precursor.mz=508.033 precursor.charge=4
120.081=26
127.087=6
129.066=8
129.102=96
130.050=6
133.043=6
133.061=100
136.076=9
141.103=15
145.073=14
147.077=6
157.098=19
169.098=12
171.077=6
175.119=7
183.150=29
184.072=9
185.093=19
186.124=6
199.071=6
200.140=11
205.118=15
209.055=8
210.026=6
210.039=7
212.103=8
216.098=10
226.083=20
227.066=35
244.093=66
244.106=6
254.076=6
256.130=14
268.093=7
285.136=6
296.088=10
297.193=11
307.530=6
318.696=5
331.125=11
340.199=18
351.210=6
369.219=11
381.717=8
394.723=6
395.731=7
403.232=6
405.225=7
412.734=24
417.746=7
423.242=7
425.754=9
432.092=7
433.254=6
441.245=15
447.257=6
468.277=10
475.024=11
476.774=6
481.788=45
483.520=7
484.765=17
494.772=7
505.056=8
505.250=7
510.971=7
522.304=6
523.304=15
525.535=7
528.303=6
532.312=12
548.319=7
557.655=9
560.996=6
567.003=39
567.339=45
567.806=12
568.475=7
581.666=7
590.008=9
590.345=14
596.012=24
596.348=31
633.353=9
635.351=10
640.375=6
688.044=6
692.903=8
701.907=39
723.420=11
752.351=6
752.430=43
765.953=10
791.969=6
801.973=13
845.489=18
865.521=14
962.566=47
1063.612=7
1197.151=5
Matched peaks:
| m/z | ion |
|---|---|
| 120.081 | imm(F) |
| 205.118 | y2 |
| 216.098 | a2 |
| 226.083 | b2-H2O |
| 227.066 | b2-NH3 |
| 244.093 | b2 |
| 256.130 | int SPA |
| 297.193 | int PAK |
| 331.125 | b3 |
| 340.199 | int KPN |
| 441.245 | int PNKT |
| 468.277 | y13(3+) |
| 481.788 | y9(2+) |
| 510.971 | y14(3+) |
| 523.304 | y10-H2O(2+) |
| 532.312 | y10(2+) |
| 567.003 | y16(3+) |
| 567.339 | y16(3+) iso1 |
| 596.012 | y17(3+) |
| 596.348 | y17(3+) iso1 |
| 692.903 | y13-H2O(2+) |
| 701.907 | y13(2+) |
| 752.430 | y7 |
| 765.953 | y14(2+) |
| 865.521 | y8 |
| 962.566 | y9 |
| 1063.612 | y10 |
Peptide candidates:
1. DQSPAKPNKTPIGKKFSSV (very high, 99%)
Theoretical neutral mass: 2028.1004 Da
Explained intensity: 43%
Cleavages seen: 9 of 18
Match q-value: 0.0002
Measured neutral mass: 2028.103 Da
Order not fixed by the main ion series: D1-Q2, P4-A5, P7-K9, G13-S17, S18-V19

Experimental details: Species: Trichoplusia ni. Digestion was done with Asp-N. The instrument was Orbitrap Exploris 480, and the fragmentation method was HCD.